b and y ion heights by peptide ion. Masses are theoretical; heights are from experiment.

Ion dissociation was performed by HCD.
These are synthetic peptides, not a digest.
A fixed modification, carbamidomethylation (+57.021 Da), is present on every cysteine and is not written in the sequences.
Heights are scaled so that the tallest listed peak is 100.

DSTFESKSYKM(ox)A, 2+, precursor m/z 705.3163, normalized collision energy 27
203.07 13 b2
237.09 100 y2
304.11 22 b3
365.19 33 y3
415.71 4 y7^2
451.18 12 b4
480.23 6 y8^2
528.25 13 y4
553.76 49 y9^2
580.22 20 b5
587.27 6 b10^2
604.29 68 y10^2
615.28 30 y5
647.80 49 y11^2
660.79 46 b11^2
667.26 9 b6
743.38 23 y6
795.35 8 b7
830.41 65 y7
882.38 20 b8
959.45 60 y8
1045.45 23 b9
1106.52 32 y9
1173.54 61 b10
1207.57 6 y10

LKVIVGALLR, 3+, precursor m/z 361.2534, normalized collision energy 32
175.12 44 y1
201.15 5 y3^2
242.19 15 b2
288.20 51 y2
341.25 26 b3
401.29 50 y3
454.34 13 b4
472.32 19 y4
529.35 100 y5
553.41 1 b5
610.43 2 b6
628.41 10 y6
681.47 1 b7
741.50 4 y7
840.57 2 y8

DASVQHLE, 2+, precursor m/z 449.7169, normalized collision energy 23
148.06 7 y1
187.07 53 b2
261.14 4 y2
274.10 17 b3
313.17 3 y5^2
356.68 20 y6^2
373.17 2 b4
392.20 5 y7^2
398.20 19 y3
526.26 40 y4
625.33 29 y5
638.29 3 b6
712.36 100 y6
751.37 3 b7